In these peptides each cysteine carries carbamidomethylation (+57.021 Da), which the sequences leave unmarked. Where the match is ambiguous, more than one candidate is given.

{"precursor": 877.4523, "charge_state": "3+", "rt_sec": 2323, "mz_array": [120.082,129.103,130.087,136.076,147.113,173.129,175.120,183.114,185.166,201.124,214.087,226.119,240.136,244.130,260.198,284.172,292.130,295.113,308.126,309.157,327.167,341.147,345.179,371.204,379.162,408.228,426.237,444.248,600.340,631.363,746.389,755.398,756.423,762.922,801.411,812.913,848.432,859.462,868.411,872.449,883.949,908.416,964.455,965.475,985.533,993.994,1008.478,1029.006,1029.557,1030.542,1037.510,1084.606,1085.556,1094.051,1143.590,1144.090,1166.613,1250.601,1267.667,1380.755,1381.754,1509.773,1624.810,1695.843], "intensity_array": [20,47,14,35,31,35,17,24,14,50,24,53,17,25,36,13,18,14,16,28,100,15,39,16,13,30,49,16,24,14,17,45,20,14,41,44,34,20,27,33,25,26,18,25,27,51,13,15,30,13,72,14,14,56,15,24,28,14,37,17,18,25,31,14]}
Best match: GSVTVLSGYAADEITHCIRPQDIK, 0.99
Modified residues: only the fixed ones
Calculated mass: 2629.3170 Da
Precursor mass error: +6.9 ppm
Cleavages seen: 17 of 23
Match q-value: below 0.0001
Measured neutral mass: 2629.335 Da
Identified fragments: y1-H2O = 129.103; y1-NH3 = 130.087; imm. Y = 136.076; y1 = 147.113; internal VT-CO = 173.129; internal VT-H2O = 183.114; internal VT = 201.124; b3-H2O = 226.119; b3 = 244.130; y2 = 260.198; internal GYA = 292.130; internal SGY = 308.126; b4-H2O = 327.167; internal PQD = 341.147; b4 = 345.179; internal SGYA = 379.162; b5-H2O = 426.237; b5 = 444.248; y5 = 600.340; y12-H2O++ = 746.389; y12++ = 755.398; y13++ = 812.913; y14++ = 848.432; y15++ = 883.949; y16++ = 965.475; y17++ = 993.994; y18-NH3++ = 1029.006; y8 = 1029.557; y18++ = 1037.510; y19++ = 1094.051; y20++ = 1143.590; y20++ M+1 = 1144.090; y9 = 1166.613; b13 = 1250.601; y10 = 1267.667; y11 = 1380.755; y11 M+1 = 1381.754; y12 = 1509.773; y13 = 1624.810; y14 = 1695.843

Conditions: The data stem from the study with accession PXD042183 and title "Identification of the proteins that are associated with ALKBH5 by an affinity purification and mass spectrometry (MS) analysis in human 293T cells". Organism(s): Homo sapiens. Sample conditions: strain: HEK293T; material: nuclear extract; genotype: overexpression of HA-tagged ALKBH5; treatment: anti-HA affinity purification (bait HA-ALKBH5); medium: DMEM with 10% fetal bovine serum; extract: anti-HA immunoprecipitate, in-gel. The sample was digested using trypsin. Spectra from Q Exactive, fragmentation method HCD.